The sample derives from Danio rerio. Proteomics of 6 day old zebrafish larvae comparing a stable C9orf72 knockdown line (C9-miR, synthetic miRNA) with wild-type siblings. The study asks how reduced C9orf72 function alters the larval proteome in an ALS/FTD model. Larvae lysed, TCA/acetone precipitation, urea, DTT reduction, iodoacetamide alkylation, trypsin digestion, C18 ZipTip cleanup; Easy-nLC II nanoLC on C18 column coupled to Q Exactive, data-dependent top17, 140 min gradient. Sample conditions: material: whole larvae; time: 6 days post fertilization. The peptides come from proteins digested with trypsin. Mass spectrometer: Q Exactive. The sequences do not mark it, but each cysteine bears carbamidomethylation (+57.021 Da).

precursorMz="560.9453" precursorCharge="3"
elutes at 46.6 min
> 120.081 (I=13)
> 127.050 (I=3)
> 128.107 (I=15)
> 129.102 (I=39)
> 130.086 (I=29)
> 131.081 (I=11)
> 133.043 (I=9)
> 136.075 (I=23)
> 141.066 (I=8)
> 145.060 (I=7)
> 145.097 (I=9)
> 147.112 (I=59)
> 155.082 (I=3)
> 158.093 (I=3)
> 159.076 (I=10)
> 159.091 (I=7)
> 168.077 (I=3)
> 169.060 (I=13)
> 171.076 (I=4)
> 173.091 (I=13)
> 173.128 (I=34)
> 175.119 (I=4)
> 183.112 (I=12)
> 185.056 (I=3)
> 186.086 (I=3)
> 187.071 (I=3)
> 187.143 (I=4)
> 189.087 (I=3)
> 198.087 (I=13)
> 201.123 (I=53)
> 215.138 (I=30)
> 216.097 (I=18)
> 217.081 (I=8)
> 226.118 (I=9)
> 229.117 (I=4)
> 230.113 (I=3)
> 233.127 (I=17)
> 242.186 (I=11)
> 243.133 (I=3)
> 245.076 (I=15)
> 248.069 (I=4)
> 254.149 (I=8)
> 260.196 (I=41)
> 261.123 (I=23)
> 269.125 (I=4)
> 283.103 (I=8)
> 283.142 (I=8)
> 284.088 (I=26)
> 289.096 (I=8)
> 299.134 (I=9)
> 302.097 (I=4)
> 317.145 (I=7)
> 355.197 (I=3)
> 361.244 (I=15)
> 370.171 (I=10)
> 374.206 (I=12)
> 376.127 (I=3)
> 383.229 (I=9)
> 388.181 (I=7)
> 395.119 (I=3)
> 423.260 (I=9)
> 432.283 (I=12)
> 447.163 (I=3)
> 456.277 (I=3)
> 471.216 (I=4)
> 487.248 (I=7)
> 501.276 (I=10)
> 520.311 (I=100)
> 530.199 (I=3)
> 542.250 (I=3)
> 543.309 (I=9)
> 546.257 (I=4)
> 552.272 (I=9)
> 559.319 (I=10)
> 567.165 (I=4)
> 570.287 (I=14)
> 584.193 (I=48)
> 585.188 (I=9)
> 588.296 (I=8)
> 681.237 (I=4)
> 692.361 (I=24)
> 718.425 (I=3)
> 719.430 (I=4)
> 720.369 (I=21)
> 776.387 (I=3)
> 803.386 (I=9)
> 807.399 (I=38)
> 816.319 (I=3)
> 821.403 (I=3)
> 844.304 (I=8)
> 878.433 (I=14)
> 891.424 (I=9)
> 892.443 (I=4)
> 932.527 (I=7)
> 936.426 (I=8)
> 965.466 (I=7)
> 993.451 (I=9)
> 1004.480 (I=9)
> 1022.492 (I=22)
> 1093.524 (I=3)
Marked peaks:
147.11 → y1 +K
260.20 → y2 +L
361.24 → y3 +T
432.28 → y4 +A
720.37 → y6 +CQ
807.40 → y7 +S
878.43 → y8 +A
965.47 → y9 +S
1022.49 → y10 +G
1093.52 → y11 +A
201.12 → b2 +VT
487.25 → b5 +ATN
588.30 → b6 +T
803.39 → b9 +AGS
129.10 → y1-H2O
130.09 → y1-NH3
242.19 → y2-H2O
543.31 → y5-NH3
1004.48 → y10-H2O
183.11 → b2-H2O
254.15 → b3-H2O
355.20 → b4-H2O
570.29 → b6-H2O
173.13 → a2
198.09 → internal-AGS-H2O
216.10 → internal-AGS
230.11 → internal-TAG
299.13 → internal-TNT-H2O
317.15 → internal-TNT
376.13 → internal-SCQ
388.18 → internal-TATN
447.16 → internal-ASCQ
133.04 → imm C(cam)
Proposed sequence: VTATNTAGSASCQATLK 0.99
PTMs: only the fixed ones | Molecular formula: C67H117N21O27S | Calculated mass: 1679.8148 Da | Intensity explained: 45% | Backbone bonds with an ion: 12 of 16 | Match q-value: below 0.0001 | Precursor neutral mass: 1679.814 Da